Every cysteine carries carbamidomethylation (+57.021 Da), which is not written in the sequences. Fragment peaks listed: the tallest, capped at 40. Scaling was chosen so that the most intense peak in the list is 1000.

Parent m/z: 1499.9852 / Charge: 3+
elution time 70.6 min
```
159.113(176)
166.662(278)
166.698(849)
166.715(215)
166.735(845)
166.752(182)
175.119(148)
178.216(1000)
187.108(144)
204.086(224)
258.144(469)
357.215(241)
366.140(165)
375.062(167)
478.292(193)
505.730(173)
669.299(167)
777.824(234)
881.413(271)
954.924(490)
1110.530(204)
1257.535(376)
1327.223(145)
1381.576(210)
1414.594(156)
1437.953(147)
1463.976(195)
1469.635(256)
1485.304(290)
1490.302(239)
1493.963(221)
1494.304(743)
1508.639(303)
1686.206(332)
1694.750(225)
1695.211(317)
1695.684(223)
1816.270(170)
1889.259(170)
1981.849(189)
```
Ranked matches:
1) SVAVYGQYGGQPCVGNAFETQSCEPTRGCPTEEGCGERFR: 90%
PTMs: only the fixed ones | Molecular formula: C186H281N57O66S4 | Matched intensity: 40% | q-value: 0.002 | Observed mass: 4496.934 Da
Matched peaks: a2 at 159.113; y1 at 175.119; b2 at 187.108; b3 at 258.144; b4 at 357.215; y3 at 478.292; y8²⁺ at 505.730; y11²⁺ at 669.299; y13²⁺ at 777.824; y7 at 881.413; y16²⁺ at 954.924; b11 at 1110.530; y21²⁺ at 1257.535; y38³⁺ at 1437.953; precursor-H2O³⁺ at 1493.963; precursor-NH3³⁺ at 1494.304; y29-NH3²⁺ at 1686.206

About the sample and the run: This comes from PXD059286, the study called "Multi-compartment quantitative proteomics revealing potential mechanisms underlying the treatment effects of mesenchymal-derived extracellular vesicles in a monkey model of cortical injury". Organism(s): Macaca mulatta. Recorded for this sample: material: depleted plasma; health: cortical injury of primary motor cortex; time: 14 days after injury (before second infusion). The peptides result from digestion with trypsin. Acquired on Orbitrap Fusion Lumos with HCD.